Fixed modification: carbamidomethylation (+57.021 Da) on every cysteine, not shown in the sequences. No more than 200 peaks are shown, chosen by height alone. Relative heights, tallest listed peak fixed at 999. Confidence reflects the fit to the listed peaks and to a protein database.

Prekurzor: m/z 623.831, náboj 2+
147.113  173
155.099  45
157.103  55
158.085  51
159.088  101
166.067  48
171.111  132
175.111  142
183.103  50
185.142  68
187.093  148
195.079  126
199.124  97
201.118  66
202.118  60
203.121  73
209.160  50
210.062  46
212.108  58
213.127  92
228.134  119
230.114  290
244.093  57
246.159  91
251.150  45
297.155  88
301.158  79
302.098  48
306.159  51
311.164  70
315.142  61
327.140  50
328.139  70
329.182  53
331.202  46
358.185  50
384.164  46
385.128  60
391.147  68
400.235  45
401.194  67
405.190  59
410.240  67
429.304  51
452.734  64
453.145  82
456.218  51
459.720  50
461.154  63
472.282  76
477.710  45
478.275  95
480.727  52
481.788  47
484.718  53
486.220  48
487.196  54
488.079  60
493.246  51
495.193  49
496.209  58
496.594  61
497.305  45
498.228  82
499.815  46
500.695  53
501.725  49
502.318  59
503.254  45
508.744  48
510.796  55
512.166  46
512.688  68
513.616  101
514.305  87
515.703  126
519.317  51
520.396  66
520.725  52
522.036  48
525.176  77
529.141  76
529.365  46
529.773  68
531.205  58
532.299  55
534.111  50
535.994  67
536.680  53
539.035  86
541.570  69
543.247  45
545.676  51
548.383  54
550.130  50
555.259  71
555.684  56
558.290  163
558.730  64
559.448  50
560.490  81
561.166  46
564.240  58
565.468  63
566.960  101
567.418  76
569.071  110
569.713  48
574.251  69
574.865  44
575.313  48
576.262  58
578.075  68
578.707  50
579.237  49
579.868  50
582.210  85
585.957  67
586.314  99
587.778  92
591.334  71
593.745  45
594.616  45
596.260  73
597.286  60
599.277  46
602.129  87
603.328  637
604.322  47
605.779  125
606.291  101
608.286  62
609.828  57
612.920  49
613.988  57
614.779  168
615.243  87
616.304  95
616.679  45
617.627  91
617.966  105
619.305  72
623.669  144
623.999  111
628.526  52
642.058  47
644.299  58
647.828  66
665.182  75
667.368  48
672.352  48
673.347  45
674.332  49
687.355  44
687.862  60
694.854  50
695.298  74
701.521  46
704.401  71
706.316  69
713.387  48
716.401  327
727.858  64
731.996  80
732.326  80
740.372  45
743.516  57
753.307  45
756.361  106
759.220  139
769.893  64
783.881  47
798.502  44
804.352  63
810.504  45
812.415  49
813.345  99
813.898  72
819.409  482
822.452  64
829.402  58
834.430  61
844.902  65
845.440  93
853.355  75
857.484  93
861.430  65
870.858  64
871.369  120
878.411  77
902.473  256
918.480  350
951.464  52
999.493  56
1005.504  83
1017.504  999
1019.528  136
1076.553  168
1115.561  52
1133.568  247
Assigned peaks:
m/z 147.113: y1
m/z 819.409: y7
m/z 918.480: y8
m/z 1019.528: y9
m/z 1076.553: y10
m/z 1133.568: y11
m/z 171.111: b2
m/z 228.134: b3
m/z 329.182: b4
m/z 687.355: y6-NH3
m/z 529.773: y10-H2O++
m/z 1115.561: y11-H2O
m/z 410.240: b5-H2O
Interpretation: LGGTVDESELVK
Confidence: near certain
Cleavages seen: 6 of 11
Protein match: T-complex protein 1 subunit delta (TGME49_272910, A0A125YUI8)
Protein positions: 215-226
Taxon: Toxoplasma gondii
Precursor neutral mass: 1245.647 Da

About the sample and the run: This one is from Toxoplasma gondii ME49. The sample: extract: streptavidin enrichment of biotinylated proteins, in-gel tryptic digest. Enzyme: trypsin.